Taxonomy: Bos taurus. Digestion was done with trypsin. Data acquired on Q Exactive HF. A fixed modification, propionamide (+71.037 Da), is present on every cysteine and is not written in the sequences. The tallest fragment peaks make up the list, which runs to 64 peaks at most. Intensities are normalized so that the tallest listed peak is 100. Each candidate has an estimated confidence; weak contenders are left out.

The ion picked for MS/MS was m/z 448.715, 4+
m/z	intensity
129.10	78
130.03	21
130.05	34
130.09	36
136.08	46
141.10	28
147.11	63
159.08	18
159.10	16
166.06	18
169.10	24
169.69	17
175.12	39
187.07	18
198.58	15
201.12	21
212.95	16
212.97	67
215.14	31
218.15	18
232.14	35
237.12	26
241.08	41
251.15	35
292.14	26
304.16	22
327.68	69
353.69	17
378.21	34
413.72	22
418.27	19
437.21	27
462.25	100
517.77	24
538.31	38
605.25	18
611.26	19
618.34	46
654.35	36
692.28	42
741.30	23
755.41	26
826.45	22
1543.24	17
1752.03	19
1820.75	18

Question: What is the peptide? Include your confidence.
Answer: IHEGCEEPATHN(deam)ALAK 0.90

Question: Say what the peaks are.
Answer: y1-H2O (129.10), y1-NH3 (130.09), y1 (147.11), y2-NH3 (201.12), y2 (218.15), b2 (251.15), y6++ (327.68), y7++ (378.21), y8++ (413.72), b4 (437.21), y9++ (462.25), y10-H2O++ (517.77), b5 (611.26), y6 (654.35), y7 (755.41), y8 (826.45)

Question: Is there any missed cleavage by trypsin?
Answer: No.

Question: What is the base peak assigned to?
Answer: m/z 462.25, ion y9++, the last 9 residues (PATHNALAK), charge 2+.